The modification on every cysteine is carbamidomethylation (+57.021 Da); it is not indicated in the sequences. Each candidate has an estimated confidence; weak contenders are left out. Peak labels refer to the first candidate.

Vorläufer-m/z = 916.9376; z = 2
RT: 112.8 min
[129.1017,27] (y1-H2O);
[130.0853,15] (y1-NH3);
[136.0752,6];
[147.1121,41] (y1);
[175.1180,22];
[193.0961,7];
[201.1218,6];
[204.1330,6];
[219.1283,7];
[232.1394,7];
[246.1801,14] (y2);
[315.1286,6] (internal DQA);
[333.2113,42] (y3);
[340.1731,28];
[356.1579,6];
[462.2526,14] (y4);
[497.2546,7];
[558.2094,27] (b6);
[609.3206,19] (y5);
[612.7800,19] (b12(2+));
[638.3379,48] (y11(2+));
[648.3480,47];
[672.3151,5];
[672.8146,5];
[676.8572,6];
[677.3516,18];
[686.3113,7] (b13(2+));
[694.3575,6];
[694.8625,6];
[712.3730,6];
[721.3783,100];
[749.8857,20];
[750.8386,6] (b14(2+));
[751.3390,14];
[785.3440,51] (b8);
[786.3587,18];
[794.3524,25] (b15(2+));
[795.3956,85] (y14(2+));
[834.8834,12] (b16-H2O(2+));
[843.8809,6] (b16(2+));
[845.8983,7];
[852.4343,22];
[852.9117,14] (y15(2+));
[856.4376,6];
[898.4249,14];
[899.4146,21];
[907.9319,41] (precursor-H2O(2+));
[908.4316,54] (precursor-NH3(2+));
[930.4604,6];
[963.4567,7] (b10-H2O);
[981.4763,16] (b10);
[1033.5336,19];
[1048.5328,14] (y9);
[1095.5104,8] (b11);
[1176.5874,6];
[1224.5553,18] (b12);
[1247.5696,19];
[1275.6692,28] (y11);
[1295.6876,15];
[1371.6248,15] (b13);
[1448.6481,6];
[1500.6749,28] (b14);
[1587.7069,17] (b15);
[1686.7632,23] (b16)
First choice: AGDQADARPVNEFESVK (confidence 98%)
PTMs: none | Mass error: -5.1 ppm | Intensity explained: 60% | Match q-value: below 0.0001

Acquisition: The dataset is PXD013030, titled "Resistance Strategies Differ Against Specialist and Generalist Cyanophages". Proteins were proteolysed with trypsin. Instrument: Q Exactive; fragmentation: HCD.